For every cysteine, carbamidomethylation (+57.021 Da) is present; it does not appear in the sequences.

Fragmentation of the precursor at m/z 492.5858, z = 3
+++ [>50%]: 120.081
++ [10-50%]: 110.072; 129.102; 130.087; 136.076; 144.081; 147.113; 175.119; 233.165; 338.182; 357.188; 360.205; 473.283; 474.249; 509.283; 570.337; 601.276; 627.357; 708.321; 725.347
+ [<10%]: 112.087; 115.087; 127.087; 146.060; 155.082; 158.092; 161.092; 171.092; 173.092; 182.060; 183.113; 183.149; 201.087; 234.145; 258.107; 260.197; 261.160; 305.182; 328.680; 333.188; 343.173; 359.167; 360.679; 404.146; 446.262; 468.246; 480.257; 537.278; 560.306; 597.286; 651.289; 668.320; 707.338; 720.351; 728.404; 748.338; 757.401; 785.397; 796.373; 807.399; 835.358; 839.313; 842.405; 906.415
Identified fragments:
mz,ion
120.081,immonium F
570.337,y5
627.357,y6
601.276,b5
175.119,y1
473.283,y4
357.188,b3
728.404,y7
173.092,a2
155.082,int(GP)
720.351,a6
127.087,int(GP-CO)
158.092,y1-NH3
906.415,b8
537.278,b5-CH4SO
343.173,y3-NH3
785.397,b7-CH4SO
748.338,b6
201.087,b2
112.087,immonium R-NH3
Peptide: AERPM[+15.9949]FTGPINAR, very strong, 99%
Mass error: +0.3 ppm
Explained intensity: 47%
Protein's organism: Spodoptera frugiperda
Order not shown by the fragments: A1-E2, P4-M5, I10-A12

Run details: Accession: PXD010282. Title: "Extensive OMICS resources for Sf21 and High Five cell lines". The study's record names Spodoptera frugiperda and Trichoplusia ni. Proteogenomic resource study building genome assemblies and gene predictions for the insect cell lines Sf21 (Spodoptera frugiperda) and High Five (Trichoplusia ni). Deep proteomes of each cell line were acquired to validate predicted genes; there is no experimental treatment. Recorded for this sample: strain: Sf21; material: cells; extract: tryptic peptides, high pH reversed-phase prefractionated; method: MaxQuant Andromeda peak list, HCD FTMS. Peptides were produced with trypsin as the protease. The peak lists were processed by MaxQuant, which moves fragments of known charge to their 1+ m/z.